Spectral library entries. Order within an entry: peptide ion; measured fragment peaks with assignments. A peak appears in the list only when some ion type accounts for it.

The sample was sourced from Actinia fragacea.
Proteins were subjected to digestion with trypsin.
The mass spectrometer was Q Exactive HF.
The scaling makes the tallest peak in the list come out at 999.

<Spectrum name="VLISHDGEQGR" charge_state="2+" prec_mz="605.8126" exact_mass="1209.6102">
<mass>998.459 885.378 798.347 661.285 556.276 546.261 499.734 443.194 399.678 360.198 253.092 225.098 213.159 201.123 185.165 175.119 112.087 110.071</mass>
<h>725 999 381 628 208 982 475 696 560 213 173 215 959 171 757 935 169 790</h>
<label>"y9" "y8" "y7" "y6" "y10²⁺" "y5" "y9²⁺" "y8²⁺" "y7²⁺" "y3" "int(HD)" "int(SH)" "b2" "int(IS)" "a2" "y1" "imm. R-NH3" "imm. H"</label>
</Spectrum>
Reliability: almost certain

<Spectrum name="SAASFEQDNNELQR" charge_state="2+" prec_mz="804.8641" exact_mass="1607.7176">
<mass>1379.619 1362.592 1292.583 1145.514 1128.487 1016.470 999.443 888.414 773.385 659.345 564.748 545.300 499.731 446.202 416.260 317.144 303.176 299.134 277.117 235.107 230.113 207.112 175.118 159.076 131.081 120.081</mass>
<h>350 91 528 999 133 865 211 660 480 158 78 160 102 163 283 176 237 260 127 154 210 200 366 761 236 248</h>
<label>"y11" "y11-NH3" "y10" "y9" "y9-NH3" "y8" "y8-NH3" "y7" "y6" "y5" "y9-NH3²⁺" "y4" "y8-H2O²⁺" "b5-H2O" "y3" "b4" "y2" "b4-H2O" "int(FE)" "int(SF)" "b3" "int(SF-CO)" "y1" "b2" "a2" "imm. F"</label>
</Spectrum>
Reliability: almost certain

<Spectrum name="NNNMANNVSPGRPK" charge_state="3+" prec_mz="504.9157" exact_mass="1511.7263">
<mass>854.482 773.300 756.272 740.440 659.256 642.227 641.371 623.361 554.339 545.210 474.176 457.287 398.213 343.136 326.109 321.189 317.127 311.182 277.673 244.165 229.093 212.066 147.112 129.102 104.053</mass>
<h>80 86 129 94 67 67 962 52 999 58 76 96 63 78 76 63 104 110 173 81 236 169 64 539 82</h>
<label>"y8" "b7" "b7-NH3" "y7" "b6" "b6-NH3" "y6" "y6-H2O" "y5" "b5" "b4" "y4" "int(SPGR)" "b3" "b3-NH3" "y6²⁺" "int(NMA)" "int(PGR)" "y5²⁺" "y2" "b2" "b2-NH3" "y1" "y1-H2O" "imm. M"</label>
</Spectrum>
Reliability: almost certain